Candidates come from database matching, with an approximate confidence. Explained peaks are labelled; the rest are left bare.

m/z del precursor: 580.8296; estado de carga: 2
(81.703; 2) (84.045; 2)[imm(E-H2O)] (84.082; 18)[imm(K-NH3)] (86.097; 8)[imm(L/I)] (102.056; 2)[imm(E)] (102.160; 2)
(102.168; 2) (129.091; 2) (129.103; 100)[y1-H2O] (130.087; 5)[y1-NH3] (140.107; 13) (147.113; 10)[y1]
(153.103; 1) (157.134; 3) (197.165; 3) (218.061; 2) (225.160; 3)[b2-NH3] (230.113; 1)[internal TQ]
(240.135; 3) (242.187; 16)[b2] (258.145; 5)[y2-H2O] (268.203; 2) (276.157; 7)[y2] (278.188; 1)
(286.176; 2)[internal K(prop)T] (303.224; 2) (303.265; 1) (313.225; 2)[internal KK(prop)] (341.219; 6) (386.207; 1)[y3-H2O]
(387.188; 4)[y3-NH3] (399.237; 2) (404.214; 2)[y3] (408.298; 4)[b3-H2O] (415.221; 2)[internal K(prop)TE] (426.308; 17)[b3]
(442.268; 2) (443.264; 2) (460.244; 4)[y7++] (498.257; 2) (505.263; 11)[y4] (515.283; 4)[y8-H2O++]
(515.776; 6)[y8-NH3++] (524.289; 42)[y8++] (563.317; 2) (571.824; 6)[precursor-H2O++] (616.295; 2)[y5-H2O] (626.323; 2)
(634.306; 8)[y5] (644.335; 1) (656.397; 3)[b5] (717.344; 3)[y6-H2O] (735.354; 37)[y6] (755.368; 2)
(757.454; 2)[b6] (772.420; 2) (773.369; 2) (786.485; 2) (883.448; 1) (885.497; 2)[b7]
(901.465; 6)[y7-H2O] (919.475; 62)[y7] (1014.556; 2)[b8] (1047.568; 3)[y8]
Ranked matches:
  LKK(prop)TETQEK (prob. 0.90)
Mods: propionylation on K3 | Precursor error: -0.2 ppm | Precursor neutral mass: 1159.645 Da | Residues whose order the peaks leave open: none

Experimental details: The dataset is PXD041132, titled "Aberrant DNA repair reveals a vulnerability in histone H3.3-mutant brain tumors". In terms of species, the sample is from Homo sapiens. Sample conditions: strain: U2OS; material: cells (histone gel bands from total extract). The proteins had been digested by trypsin. Instrument = Q Exactive HF; fragmentation = HCD.